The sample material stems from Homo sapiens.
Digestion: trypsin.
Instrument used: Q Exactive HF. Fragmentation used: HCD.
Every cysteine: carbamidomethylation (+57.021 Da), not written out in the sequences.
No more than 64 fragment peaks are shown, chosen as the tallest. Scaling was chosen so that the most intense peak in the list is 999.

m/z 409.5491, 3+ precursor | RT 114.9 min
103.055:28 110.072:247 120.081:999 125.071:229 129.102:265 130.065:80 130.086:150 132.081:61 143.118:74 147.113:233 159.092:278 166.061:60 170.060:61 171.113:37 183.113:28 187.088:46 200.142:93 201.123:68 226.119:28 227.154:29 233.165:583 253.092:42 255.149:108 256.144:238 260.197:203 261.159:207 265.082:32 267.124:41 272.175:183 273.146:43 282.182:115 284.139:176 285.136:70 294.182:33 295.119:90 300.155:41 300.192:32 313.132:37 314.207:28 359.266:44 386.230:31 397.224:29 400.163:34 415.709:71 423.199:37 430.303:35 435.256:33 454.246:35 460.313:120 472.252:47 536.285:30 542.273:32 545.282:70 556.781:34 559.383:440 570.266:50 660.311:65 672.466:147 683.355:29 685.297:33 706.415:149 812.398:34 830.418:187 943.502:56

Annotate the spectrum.
immonium F at 120.08; y1-H2O at 129.10; y1-NH3 at 130.09; y1 at 147.11; a2 at 233.17; y2 at 260.20; b2 at 261.16; y3 at 359.27; y4 at 430.30

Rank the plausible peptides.
FLEEYDAVLK
Estimated confidence: 90%
Probable co-eluting peptide: PWLGLDHFNK, charge 3, m/z 409.55; its peaks: b2 at 284.14; b3 at 397.22; b4 at 454.25; y4 at 545.28; y5 at 660.31; y7 at 830.42; y8 at 943.50